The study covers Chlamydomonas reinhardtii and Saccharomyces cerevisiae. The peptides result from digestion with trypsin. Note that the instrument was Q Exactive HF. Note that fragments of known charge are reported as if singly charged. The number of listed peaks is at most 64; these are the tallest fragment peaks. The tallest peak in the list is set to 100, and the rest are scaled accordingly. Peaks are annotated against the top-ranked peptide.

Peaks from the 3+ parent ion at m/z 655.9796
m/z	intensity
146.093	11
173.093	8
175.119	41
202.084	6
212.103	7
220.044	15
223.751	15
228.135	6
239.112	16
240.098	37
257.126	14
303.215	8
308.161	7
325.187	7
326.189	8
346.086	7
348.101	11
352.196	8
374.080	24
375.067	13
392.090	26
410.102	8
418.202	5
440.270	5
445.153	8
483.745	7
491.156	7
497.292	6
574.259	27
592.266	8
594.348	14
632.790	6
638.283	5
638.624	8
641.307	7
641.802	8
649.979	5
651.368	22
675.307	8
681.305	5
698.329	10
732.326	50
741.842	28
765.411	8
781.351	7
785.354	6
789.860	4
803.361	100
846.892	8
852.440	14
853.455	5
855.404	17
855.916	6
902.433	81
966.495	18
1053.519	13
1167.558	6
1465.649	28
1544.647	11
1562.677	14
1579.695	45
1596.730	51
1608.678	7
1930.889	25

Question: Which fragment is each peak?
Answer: 175.119 -> y1 | 303.215 -> y2 | 440.270 -> y3 | 497.292 -> y4 | 594.348 -> y5 | 651.368 -> y6 | 326.189 -> y6^2 | 765.411 -> y7 | 852.440 -> y8 | 966.495 -> y9 | 483.745 -> y9^2 | 1053.519 -> y10 | 1167.558 -> y11 | 641.307 -> y12^2 | 698.329 -> y13^2 | 741.842 -> y14^2 | 1596.730 -> y15 | 855.404 -> y16^2 | 257.126 -> b2 | 632.790 -> y12-NH3^2 | 1465.649 -> y14-NH3 | 1579.695 -> y15-NH3 | 789.860 -> y15-H2O^2 | 846.892 -> y16-NH3^2 | 239.112 -> b2-H2O | 240.098 -> b2-NH3 | 352.196 -> b3-H2O | 781.351 -> b7-H2O | 649.979 -> p-H2O^3 | 202.084 -> int. NS | 212.103 -> int. GPG | 228.135 -> int. IN

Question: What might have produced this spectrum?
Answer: QQINSNNNSNSNGPGHKR, 0.99

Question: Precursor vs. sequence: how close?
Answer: m/z (calc) = 655.9793; error = +0.4 ppm.

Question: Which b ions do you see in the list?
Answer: b2.

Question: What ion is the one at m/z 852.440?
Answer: Identity of m/z 852.440: y8 - the last 8 residues (SNGPGHKR), charge 1+.